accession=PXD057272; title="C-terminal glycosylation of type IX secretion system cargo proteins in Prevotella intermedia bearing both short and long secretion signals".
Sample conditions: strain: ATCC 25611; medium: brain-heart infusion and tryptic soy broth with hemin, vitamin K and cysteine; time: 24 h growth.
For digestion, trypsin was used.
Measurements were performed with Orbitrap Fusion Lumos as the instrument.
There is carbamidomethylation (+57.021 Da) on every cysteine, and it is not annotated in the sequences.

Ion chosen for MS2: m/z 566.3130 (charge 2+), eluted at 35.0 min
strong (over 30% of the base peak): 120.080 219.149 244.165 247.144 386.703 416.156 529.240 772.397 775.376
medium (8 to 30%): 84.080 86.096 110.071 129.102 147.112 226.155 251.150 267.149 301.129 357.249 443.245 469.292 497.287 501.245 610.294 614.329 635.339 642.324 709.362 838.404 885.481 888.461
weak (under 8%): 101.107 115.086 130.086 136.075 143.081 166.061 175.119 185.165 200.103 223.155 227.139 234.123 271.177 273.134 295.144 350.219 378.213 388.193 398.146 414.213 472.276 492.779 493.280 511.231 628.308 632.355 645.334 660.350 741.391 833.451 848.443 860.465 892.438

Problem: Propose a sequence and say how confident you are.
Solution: FVIHYDIPK (secure)

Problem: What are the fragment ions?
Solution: 147.112 is y1; 244.165 is y2; 357.249 is y3; 472.276 is y4; 635.339 is y5; 772.397 is y6; 386.703 is y6^2; 885.481 is y7; 443.245 is y7^2; 492.779 is y8^2; 247.144 is b2; 497.287 is b4; 660.350 is b5; 775.376 is b6; 388.193 is b6^2; 888.461 is b7; 129.102 is y1-18; 130.086 is y1-17; 226.155 is y2-18; 227.139 is y2-17; 219.149 is a2; 469.292 is a4; 632.355 is a5; 860.465 is a7; 223.155 is internal IH-28; 251.150 is internal IH; 273.134 is internal HY-28; 301.129 is internal HY; 350.219 is internal VIH; 414.213 is internal IHY; 416.156 is internal HYD; 529.240 is internal IHYD; 84.080 is imm K-17; 86.096 is imm L/I; 101.107 is imm K; 110.071 is imm H; 120.080 is imm F; 136.075 is imm Y; 493.280 is y8^2 isotope

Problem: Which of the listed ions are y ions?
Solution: y1, y2, y3, y4, y5, y6, y7 and y8.

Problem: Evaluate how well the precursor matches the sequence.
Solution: Theory gives m/z 566.3135; the error is then -0.9 ppm.

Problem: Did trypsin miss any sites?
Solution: Count: 0.